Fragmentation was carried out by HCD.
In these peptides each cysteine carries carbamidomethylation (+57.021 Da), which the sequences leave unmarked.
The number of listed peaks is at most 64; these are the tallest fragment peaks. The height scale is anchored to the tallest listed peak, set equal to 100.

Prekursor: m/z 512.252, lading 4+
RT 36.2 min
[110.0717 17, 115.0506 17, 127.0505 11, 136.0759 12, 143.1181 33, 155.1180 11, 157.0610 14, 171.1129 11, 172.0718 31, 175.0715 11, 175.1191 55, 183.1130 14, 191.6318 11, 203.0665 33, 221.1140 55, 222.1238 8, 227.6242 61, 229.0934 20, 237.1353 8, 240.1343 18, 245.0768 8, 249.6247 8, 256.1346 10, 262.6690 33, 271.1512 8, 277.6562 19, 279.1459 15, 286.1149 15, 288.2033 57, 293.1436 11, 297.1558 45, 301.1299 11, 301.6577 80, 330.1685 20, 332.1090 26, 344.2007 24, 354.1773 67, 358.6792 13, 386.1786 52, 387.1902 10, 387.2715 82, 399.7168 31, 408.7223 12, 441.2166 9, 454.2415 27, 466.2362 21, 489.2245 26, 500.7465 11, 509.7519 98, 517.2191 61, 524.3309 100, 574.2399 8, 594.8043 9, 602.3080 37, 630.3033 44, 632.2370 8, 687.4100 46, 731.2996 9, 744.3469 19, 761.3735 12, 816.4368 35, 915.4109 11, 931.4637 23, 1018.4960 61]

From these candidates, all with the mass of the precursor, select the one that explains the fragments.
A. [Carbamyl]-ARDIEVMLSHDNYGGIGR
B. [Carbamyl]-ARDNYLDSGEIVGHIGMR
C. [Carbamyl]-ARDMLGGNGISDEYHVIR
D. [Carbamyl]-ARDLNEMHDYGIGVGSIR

C
A count of matched b and y ions gives 4 for A, 4 for B, 20 for C and 5 for D.

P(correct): 0.99
Ion assignments: imm. H = 110.0717 | b1 = 115.0506 | imm. Y = 136.0759 | internal LG-CO = 143.1181 | internal LG = 171.1129 | internal GN = 172.0718 | internal SD-CO = 175.0715 | y1 = 175.1191 | internal SD = 203.0665 | internal GGN = 229.0934 | internal HV = 237.1353 | internal DE = 245.0768 | y4 2+ = 262.6690 | b2 = 271.1512 | internal GGNG = 286.1149 | y2 = 288.2033 | internal YH = 301.1299 | internal SDE = 332.1090 | y5 2+ = 344.2007 | b3 = 386.1786 | y3 = 387.2715 | y6-H2O 2+ = 399.7168 | y6 2+ = 408.7223 | y7 2+ = 466.2362 | a4 = 489.2245 | y8-H2O 2+ = 500.7465 | y8 2+ = 509.7519 | b4 = 517.2191 | y4 = 524.3309 | y10 2+ = 594.8043 | a5 = 602.3080 | b5 = 630.3033 | b7 = 744.3469 | y6 = 816.4368 | b9 = 915.4109 | y7 = 931.4637 | y8 = 1018.4960